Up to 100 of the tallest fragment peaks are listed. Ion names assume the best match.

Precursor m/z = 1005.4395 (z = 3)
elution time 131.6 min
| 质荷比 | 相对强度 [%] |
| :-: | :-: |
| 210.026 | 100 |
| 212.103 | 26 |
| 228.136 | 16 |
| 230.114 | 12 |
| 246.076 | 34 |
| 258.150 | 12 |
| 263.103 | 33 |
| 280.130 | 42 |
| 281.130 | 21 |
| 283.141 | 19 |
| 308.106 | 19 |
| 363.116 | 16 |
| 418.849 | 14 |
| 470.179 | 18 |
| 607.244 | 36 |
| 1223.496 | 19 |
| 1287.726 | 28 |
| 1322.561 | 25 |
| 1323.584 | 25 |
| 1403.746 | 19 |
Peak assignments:
280.130 y2
470.179 b4
607.244 b5
1223.496 b11
1322.561 b12
263.103 y2-NH3
363.116 int AC[+57.0215]M
Peptide candidates:
1. TC[+57.0215]HAHPTMSEAVKEAC[+57.0215]MAC[+57.0215]FAQTINF as its M+2 isotope | 60%
Observed mass: 3013.297 Da (M+2 peak)

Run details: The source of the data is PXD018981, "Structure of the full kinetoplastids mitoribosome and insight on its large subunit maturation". The study covers Leishmania tarentolae and Trypanosoma cruzi cruzi. Cleavage enzyme: trypsin. Recorded on Q Exactive.